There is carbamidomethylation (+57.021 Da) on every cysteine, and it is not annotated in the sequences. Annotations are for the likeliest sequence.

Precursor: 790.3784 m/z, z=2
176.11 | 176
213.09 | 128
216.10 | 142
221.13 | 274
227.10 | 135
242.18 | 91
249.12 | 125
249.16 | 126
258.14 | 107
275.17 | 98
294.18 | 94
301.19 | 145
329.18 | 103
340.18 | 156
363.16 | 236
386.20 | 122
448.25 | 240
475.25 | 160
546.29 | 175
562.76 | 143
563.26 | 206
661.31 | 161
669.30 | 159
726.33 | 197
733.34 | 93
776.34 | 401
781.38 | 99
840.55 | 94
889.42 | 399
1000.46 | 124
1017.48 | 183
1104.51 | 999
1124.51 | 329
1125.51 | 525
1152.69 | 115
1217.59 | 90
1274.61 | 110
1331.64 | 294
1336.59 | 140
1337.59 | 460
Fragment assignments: 1104.51 -> y(10) | 776.34 -> y(7) | 889.42 -> y(8) | 1331.64 -> y(13) | 221.13 -> a(2) | 363.16 -> b(4) | 1017.48 -> y(9) | 546.29 -> y(5) | 661.31 -> y(6) | 475.25 -> y(4) | 216.10 -> int(SQ) | 249.12 -> b(2) | 1000.46 -> y(9)-NH3 | 386.20 -> y(3)-H2O | 1274.61 -> y(12) | 258.14 -> y(2)-NH3 | 329.18 -> int(ISQ) | 781.38 -> parent-H2O++ | 275.17 -> y(2) | 1217.59 -> y(11)
Putative IDs: {"FTGGISQLDDAAEQK": "99%"}
Molecular formula: C67H106N18O26; Share of listed intensity explained: 54%; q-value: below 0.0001; Neutral mass: 1578.742 Da; Residues whose order the peaks leave open: F1-T2, A12-E13, Q14-K15

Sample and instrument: Proteins were subjected to digestion with trypsin. Acquisition details: instrument Orbitrap Fusion Lumos, fragmentation HCD.